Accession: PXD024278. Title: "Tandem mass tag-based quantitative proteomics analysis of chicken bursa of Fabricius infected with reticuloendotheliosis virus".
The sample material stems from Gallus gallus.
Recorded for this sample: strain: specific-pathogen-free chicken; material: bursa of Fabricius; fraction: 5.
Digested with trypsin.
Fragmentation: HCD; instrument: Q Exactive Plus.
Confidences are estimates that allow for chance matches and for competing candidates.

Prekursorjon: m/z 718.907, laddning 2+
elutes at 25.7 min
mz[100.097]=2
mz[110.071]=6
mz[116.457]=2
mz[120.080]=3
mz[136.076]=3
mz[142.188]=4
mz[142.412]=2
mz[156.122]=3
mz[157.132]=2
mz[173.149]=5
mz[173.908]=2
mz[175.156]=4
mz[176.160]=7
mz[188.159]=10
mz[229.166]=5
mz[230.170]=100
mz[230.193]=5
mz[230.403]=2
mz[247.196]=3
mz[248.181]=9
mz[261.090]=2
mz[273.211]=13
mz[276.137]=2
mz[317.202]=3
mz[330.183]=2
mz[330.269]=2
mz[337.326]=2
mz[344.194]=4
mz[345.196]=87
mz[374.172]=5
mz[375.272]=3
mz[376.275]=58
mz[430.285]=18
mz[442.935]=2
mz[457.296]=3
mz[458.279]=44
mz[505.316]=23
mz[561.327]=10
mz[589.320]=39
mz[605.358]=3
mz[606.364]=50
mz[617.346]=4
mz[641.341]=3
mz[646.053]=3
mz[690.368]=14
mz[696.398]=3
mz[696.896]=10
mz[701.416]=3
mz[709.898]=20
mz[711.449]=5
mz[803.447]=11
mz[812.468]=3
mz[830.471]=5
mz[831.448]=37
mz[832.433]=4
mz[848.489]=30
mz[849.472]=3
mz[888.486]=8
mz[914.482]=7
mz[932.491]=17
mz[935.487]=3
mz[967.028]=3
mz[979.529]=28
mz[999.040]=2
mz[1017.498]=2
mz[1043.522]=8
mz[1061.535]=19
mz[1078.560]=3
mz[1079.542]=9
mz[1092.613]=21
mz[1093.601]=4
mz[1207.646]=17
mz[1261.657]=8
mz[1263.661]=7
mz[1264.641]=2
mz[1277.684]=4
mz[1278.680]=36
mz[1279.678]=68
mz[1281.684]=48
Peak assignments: [(376.275, "y1+ +K[TMT6plex]"), (505.316, "y2+ +E"), (606.364, "y3+ +T"), (848.489, "y5+ +EI"), (979.529, "y6+ +M"), (1092.613, "y7+ +L"), (345.196, "b1+ +[TMT6plex]-D"), (458.279, "b2+ +L"), (589.320, "b3+ +M"), (831.448, "b5+ +EI"), (932.491, "b6+ +T"), (1061.535, "b7+ +E"), (914.482, "b6-H2O+"), (1043.522, "b7-H2O+"), (317.202, "a1+"), (430.285, "a2+"), (561.327, "a3+"), (803.447, "a5+"), (709.898, "precursor-H2O++"), (261.090, "ME internal"), (374.172, "LME internal"), (230.170, "intact tag")]
Putative IDs: {"[TMT6plex]-DLMEITEK[TMT6plex]": 0.99}
Molecular formula: C57[13C]8H111N11[15N]2O20S; Matched intensity: 62%; Backbone bonds with an ion: 6 of 7; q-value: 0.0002; Neutral mass: 1435.799 Da